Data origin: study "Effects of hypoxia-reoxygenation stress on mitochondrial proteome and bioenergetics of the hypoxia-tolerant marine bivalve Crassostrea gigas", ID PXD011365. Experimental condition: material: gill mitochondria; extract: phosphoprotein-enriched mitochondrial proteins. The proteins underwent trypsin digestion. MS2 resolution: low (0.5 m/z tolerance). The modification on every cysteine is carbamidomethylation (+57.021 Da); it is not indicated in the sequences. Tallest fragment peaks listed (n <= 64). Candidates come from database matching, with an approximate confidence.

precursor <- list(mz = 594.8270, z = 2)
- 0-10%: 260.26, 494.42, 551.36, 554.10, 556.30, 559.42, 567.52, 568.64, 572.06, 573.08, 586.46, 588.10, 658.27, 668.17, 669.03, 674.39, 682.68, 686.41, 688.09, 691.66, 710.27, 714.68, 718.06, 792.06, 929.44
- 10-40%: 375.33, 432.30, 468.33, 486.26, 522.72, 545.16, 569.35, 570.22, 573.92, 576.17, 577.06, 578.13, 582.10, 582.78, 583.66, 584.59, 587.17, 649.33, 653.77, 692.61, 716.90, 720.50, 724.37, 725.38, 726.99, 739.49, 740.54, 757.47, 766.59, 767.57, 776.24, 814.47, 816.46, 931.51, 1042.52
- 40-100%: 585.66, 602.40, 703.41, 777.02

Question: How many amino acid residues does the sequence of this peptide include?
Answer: It contains 12 residues.

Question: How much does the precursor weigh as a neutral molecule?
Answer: 1187.639 Da, where the mass equals 2 times (m/z − 1.00728).

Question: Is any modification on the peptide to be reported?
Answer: Negative.

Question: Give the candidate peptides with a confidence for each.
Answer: GSIDLTGLGDIK
Confidence: 99%
Close rivals: none in contention

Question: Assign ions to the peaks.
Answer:
m/z 585.66: p-H2O^2
m/z 703.41: y7
m/z 602.40: y6
m/z 931.51: y9
m/z 486.26: b5
m/z 569.35: b6-H2O
m/z 432.30: y4
m/z 757.47: b8
m/z 816.46: y8
m/z 739.49: b8-H2O
m/z 814.47: b9
m/z 468.33: b5-H2O
m/z 375.33: y3
m/z 570.22: b6-H2O M+1
m/z 1042.52: b11
m/z 929.44: b10
m/z 686.41: y7-NH3
m/z 260.26: y2